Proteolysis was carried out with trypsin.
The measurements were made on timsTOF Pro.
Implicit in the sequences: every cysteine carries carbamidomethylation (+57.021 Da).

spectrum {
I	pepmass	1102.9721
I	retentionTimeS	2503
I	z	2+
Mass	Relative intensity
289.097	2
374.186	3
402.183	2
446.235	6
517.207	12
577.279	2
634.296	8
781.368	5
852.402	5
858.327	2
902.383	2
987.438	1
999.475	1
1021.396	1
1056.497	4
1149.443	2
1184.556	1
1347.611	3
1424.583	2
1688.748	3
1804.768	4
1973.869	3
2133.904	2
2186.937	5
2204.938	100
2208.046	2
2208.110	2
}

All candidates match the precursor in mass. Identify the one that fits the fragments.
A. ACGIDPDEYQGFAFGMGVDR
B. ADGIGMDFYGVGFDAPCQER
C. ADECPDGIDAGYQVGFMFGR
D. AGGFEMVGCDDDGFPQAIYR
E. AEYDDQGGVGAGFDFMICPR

The answer is ACGIDPDEYQGFAFGMGVDR, option A. The number of matched b and y ions is 21 for A, 1 for B, 3 for C, 1 for D and 1 for E.

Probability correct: 0.99
Interpreted peaks: {"446.235": "y4", "577.279": "y5", "634.296": "y6", "781.368": "y7", "852.402": "y8", "999.475": "y9", "1056.497": "y10", "1184.556": "y11", "1347.611": "y12", "1688.748": "y15", "902.383": "y16^2", "1973.869": "y18", "987.438": "y18^2", "2133.904": "y19", "289.097": "b3", "402.183": "b4", "517.207": "b5", "858.327": "b8", "1021.396": "b9", "1149.443": "b10", "1424.583": "b13", "374.186": "a4", "2204.938": "parent"}